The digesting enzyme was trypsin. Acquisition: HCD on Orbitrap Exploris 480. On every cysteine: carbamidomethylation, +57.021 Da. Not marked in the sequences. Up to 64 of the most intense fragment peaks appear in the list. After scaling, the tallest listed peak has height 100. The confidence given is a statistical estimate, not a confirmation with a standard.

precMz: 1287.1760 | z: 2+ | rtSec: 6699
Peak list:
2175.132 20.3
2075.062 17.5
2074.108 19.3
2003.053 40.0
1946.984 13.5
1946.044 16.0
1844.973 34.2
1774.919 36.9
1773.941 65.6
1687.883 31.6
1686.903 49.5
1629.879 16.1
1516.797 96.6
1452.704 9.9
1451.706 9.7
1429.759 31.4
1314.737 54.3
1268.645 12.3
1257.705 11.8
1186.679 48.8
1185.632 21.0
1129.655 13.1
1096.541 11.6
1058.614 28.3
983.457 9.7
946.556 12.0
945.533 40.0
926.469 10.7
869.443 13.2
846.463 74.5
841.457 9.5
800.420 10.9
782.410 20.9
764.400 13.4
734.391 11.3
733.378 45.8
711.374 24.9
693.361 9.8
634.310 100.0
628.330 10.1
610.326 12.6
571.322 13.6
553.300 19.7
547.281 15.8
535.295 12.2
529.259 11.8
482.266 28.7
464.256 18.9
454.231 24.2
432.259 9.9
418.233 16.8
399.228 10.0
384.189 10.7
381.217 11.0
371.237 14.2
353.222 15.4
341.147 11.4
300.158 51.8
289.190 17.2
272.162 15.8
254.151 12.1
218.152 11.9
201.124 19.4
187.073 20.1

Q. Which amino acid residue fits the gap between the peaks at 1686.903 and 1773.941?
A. With a residue mass of 87.032, serine (S) matches the gap of 87.038.

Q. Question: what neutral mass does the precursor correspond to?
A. The neutral mass is 2572.337 Da, from (m/z − 1.00728) × 2.

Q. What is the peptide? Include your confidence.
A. EGLVTAGTASGISDGAGALVLVSEEAAK
Reliability: very high, 99%

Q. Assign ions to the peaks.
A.
- 187.073: b2
- 201.124: y2-NH3
- 218.152: y2
- 272.162: a3
- 289.190: y3
- 300.158: b3
- 381.217: b4-H2O
- 399.228: b4
- 418.233: y4
- 482.266: b5-H2O
- 547.281: y5
- 553.300: b6-H2O
- 610.326: b7-H2O
- 628.330: b7
- 634.310: y6
- 711.374: b8-H2O
- 733.378: y7
- 782.410: b9-H2O
- 800.420: b9
- 846.463: y8
- 869.443: b10-H2O
- 926.469: b11-H2O
- 945.533: y9
- 1058.614: y10
- 1129.655: y11
- 1185.632: y26-NH3++
- 1186.679: y12
- 1257.705: y13
- 1314.737: y14
- 1429.759: y15
- 1516.797: y16
- 1629.879: y17
- 1686.903: y18
- 1773.941: y19
- 1844.973: y20
- 2003.053: y22
- 2175.132: y24

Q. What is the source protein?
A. Putative acetyl transferase (Bmat1, C6L8Q2), residues 244 to 271.

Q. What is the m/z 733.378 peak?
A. m/z 733.378 is y7: the last 7 residues (VSEEAAK), charge 1+.

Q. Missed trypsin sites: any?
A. No site was missed.